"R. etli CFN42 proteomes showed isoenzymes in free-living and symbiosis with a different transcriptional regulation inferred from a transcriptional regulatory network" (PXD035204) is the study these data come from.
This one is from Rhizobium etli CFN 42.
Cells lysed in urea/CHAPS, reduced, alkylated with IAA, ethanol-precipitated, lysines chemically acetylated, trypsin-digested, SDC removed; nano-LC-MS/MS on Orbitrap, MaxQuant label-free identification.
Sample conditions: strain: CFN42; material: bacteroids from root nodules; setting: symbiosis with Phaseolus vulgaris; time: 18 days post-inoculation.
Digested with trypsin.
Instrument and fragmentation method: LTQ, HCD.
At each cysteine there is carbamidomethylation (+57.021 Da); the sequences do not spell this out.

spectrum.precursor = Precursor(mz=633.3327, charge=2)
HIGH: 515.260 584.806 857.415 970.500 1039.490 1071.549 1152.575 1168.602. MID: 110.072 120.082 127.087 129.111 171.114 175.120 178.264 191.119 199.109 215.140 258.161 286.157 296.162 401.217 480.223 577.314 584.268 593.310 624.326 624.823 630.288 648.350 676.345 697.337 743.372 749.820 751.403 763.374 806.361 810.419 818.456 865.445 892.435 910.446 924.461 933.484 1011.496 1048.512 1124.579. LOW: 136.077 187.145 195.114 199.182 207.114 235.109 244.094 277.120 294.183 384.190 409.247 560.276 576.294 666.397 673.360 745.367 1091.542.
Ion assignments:
* 175.12 = y1
* 401.22 = y3
* 515.26 = y4
* 630.29 = y5
* 743.37 = y6
* 857.42 = y7
* 970.50 = y8
* 1071.55 = y9
* 1168.60 = y10
* 584.81 = y10++
* 195.11 = b2
* 296.16 = b3
* 409.25 = b4
* 751.40 = b7
* 865.45 = b8
* 1091.54 = b10
* 384.19 = y3-NH3
* 576.29 = y10-NH3++
* 624.33 = p-H2O++
* 624.82 = p-NH3++
* 171.11 = internal-PT-CO
* 187.15 = internal-TL-CO
* 199.11 = internal-PT
* 215.14 = internal-TL
Proposed sequence: PPTLNLDNPER (0.99)
Error: +7.6 ppm | Share of listed intensity explained: 45% | Bond coverage: 9 of 10 | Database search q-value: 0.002 | Source protein: 3-oxoacyl-[acyl-carrier-protein] synthase 2 (fabF1, Q2KA88) | Species: Rhizobium etli | Neutral mass: 1264.651 Da | Cleavage: one end was not made by the enzyme | Order taken from the database: P9-E10